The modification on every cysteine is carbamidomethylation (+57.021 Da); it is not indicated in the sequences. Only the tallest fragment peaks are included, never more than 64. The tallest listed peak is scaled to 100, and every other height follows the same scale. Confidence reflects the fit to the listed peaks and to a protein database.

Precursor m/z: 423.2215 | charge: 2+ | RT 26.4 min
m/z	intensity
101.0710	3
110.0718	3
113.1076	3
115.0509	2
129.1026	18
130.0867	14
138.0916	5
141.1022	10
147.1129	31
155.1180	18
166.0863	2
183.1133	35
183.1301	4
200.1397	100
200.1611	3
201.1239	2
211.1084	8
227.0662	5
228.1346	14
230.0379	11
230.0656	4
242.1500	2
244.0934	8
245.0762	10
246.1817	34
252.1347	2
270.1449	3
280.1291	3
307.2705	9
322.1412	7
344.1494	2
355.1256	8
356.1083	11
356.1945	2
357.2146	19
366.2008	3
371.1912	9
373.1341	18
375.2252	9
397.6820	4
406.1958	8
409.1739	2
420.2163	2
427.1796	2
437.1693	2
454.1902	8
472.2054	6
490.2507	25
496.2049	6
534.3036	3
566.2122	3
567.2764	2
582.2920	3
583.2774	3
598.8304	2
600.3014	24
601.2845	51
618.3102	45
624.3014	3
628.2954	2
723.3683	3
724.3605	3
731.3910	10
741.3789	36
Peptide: NLQDEVK [0.99]
Chemical formula: C35H60N10O14; Theoretical neutral mass: 844.4290 Da; Precursor error: -0.7 ppm; Neutral mass: 844.428 Da
Fragment annotation: imm. Q at 101.0710, y1-H2O at 129.1026, y1-NH3 at 130.0867, y1 at 147.1129, a2 at 200.1397, b2-NH3 at 211.1084, internal DE-H2O at 227.0662, b2 at 228.1346, internal LQ at 242.1500, internal QD at 244.0934, internal DE at 245.0762, y2 at 246.1817, internal QDE-H2O at 355.1256, b3 at 356.1945, y3-H2O at 357.2146, y6 2+ at 366.2008, internal QDE at 373.1341, y3 at 375.2252, b4-NH3 at 454.1902, internal QDEV at 472.2054, y4 at 490.2507, y5-H2O at 600.3014, y5-NH3 at 601.2845, y5 at 618.3102, y6 at 731.3910

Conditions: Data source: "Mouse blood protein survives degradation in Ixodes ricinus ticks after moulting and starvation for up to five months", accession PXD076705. Organism(s): Ixodes ricinus. Experimental condition: material: whole tick protein extract (pooled ticks). The peptides result from digestion with trypsin. Fragmentation was carried out by HCD, with Q Exactive HF as the instrument.